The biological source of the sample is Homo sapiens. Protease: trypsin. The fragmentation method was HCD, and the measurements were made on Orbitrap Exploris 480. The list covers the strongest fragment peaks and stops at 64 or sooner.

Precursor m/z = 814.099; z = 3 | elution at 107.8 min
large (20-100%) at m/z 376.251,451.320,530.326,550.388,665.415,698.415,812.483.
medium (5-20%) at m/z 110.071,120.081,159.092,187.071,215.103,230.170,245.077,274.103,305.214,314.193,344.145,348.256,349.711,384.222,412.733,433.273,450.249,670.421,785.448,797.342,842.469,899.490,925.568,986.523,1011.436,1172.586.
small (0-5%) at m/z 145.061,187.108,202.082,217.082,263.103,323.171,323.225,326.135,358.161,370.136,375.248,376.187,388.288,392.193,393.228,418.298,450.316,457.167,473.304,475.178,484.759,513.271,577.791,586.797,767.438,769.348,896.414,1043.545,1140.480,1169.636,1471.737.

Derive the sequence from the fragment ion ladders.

With m/z 814.099 and charge 3+, the precursor has a neutral mass of 2439.275 Da.

y series | from C-terminus | start H2O + H+ (19.018):
y1 451.320: +432.302 = K(+304.21)
y2 550.388: +99.068 = V
y3 665.415: +115.027 = D
y4 812.483: +147.068 = F
y5 925.568: +113.085 = L/I
y7 1169.636: +244.068 = tentatively D + E, order unknown
Spacing between the final y ion and MH+: 1270.65 = a gap, left open

From a start of one proton (1.007), the b ions read from the N-terminal end:
b1 376.251: +375.244 = A with the terminal +304.21
b2 473.304: +97.053 = P
b3 530.326: +57.022 = G
b5 698.415: +168.089 = tentatively A + P, order unknown
b6 785.448: +87.033 = S
b7 842.469: +57.021 = G
b8 899.490: +57.021 = G
b9 986.523: +87.033 = S
b10 1043.545: +57.022 = G
b11 1172.586: +129.041 = E

Given the precursor mass, the b ion at 1172.586 and the y ion at 1169.636 break bonds that are 99.07 apart: V

Combined: [TMTpro]-APG[168.089]SGGSGEV[244.068]LFDVK[TMTpro]. These steps give only the mass of each gap. L = Leu or Ile.

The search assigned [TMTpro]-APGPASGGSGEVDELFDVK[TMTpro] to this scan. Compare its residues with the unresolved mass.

- PA: calculated 168.090, observed 168.089
- DE: calculated 244.070, observed 244.068
Peptide mass: 2439.278 Da (calculated).

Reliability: near certain, 99%
Interpreted peaks:
120.08 immonium F
145.06 int SG
187.07 int GE
187.11 int VD-28
202.08 int SGG
215.10 int VD
217.08 int DE-28
245.08 int DE
263.10 int FD
274.10 int SGE
305.21 cleaved tag
323.17 int PGPA
326.14 int EVD-18
344.15 int EVD
348.26 a1
358.16 int DEL
376.19 int LFD
376.25 b1
451.32 y1
473.30 b2
530.33 b3
550.39 y2
665.42 y3
670.42 a5
698.42 b5
767.44 b6-18
785.45 b6
812.48 y4
842.47 b7
899.49 b8
925.57 y5
986.52 b9
1043.55 b10
1169.64 y7
1172.59 b11